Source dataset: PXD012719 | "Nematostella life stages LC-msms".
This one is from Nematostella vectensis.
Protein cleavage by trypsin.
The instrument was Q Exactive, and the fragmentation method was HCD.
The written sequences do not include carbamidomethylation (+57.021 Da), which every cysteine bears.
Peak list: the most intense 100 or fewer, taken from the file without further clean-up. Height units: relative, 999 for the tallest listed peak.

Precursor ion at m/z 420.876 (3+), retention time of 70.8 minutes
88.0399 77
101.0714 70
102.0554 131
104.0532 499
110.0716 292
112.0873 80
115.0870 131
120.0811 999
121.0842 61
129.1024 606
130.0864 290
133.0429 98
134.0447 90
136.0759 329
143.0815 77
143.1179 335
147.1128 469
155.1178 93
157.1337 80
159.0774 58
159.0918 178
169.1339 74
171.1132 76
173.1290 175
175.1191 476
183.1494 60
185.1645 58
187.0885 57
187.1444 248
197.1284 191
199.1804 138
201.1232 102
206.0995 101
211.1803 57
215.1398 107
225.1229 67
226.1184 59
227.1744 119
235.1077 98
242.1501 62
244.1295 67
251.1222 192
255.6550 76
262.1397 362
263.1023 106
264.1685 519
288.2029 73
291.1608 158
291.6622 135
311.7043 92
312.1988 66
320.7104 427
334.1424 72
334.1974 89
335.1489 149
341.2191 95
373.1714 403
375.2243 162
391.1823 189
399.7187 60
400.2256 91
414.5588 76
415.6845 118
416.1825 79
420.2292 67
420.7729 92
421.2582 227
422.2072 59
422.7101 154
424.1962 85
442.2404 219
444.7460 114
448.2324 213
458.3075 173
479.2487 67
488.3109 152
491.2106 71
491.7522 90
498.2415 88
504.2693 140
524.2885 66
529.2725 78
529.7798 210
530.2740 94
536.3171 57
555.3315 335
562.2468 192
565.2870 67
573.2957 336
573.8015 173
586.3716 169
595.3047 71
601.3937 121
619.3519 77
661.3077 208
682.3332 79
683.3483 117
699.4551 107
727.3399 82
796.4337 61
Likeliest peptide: MFDAIM[+15.9949]NFKK, 99%
Calculated mass: 1259.6043 Da
Explained intensity: 23%
Cleavages seen: 6 of 9
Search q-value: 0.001
From protein: Tr-type G domain-containing protein (NEMVEDRAFT_v1g162182, A7RSB9)
Position in protein: 272-281
Organism: Nematostella vectensis
Precursor neutral mass: 1259.606 Da
Residues whose order the peaks leave open: D3-A4, N7-K9
Fragment annotation: 88.0399 = Imm-D, 104.0532 = Imm-M, 120.0811 = Imm-F, 121.0842 = Imm-F 13C, 129.1024 = y1-H2O+, 130.0864 = y1-NH3+, 147.1128 = y1+, 251.1222 = a2+, 491.7522 = y8++, 536.3171 = y4+, 565.2870 = y9++, 619.3519 = y5-CH4SO+, 683.3483 = y5+, 796.4337 = y6+